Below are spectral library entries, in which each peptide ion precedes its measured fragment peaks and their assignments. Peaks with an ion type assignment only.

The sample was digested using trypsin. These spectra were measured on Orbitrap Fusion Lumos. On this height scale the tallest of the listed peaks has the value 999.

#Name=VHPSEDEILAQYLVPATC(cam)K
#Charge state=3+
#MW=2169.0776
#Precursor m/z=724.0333
ProductMz;Relative;Annotation
101.071;28;imm. Q
110.071;43;imm. H
129.101;23;y1-H2O
136.076;154;imm. Y
147.112;34;y1
200.103;124;internal-AQ
237.134;102;b2
249.158;29;internal-YL-CO
262.086;31;internal-TC(cam)
270.144;42;internal-PAT
277.155;39;internal-YL
288.643;29;y5^2
307.143;113;y2
397.670;24;b7^2
408.191;131;y3
429.163;77;internal-PSED
454.211;44;b8^2
531.278;24;y9-H2O^2
558.275;55;y5-H2O
576.281;999;y5
610.296;27;b11^2
665.290;63;b6
671.291;78;internal-PSEDEI
675.351;261;y6
788.435;167;y7
794.330;317;b7
879.422;26;a8
889.403;29;b8-H2O
907.412;561;b8
951.492;155;y8
1020.495;288;b9
1062.535;32;y9-NH3
1079.546;41;y9
1091.538;210;b10
1219.597;127;b11
Confidence in the match: secure, 99%

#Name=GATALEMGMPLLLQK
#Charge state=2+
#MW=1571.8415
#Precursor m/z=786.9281
ProductMz;Relative;Annotation
101.071;44;a2
129.102;48;y1-H2O
145.097;44;internal-AT-CO
147.113;92;y1
155.081;58;internal-AT-H2O
157.133;87;internal-AL-CO
173.092;105;internal-AT
183.149;77;internal-PL-CO
185.128;88;internal-AL
211.144;143;internal-PL
212.103;497;b3-H2O
230.113;308;b3
242.149;119;internal-LQ
243.132;88;internal-LE
257.160;115;y2-H2O
258.144;214;y2-NH3
273.155;50;a4
275.171;213;y2
283.140;621;b4-H2O
301.150;344;b4
314.170;54;internal-ALE
324.228;334;internal-PLL
386.238;117;a5
388.255;370;y3
396.221;146;b5-H2O
399.206;77;internal-GMPL
414.231;146;b5
437.312;137;internal-PLLL
501.338;306;y4
525.270;115;b6-H2O
565.369;148;internal-PLLLQ
694.450;51;y6-NH3
711.475;999;y6
842.516;182;y7
899.537;605;y8
1030.576;511;y9
1141.608;57;y10-H2O
1159.620;485;y10
1272.704;185;y11
1343.741;50;y12
Confidence in the match: secure, 99%

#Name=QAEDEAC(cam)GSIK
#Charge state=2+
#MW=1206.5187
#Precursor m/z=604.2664
ProductMz;Relative;Annotation
101.071;51;a1
102.055;97;imm. E
129.102;491;y1-H2O
130.086;248;y1-NH3
147.113;999;y1
172.108;137;a2
182.092;103;b2-H2O
183.076;147;b2-NH3
200.103;85;b2
260.197;89;y2
311.137;48;b3-H2O
312.119;90;b3-NH3
404.250;182;y4
426.163;75;b4-H2O
427.145;127;b4-NH3
564.281;250;y5
626.237;59;b6-H2O
635.317;411;y6
746.352;87;y7-H2O
764.361;224;y7
879.386;286;y8
1008.428;256;y9
1079.468;87;y10
Confidence in the match: secure, 99%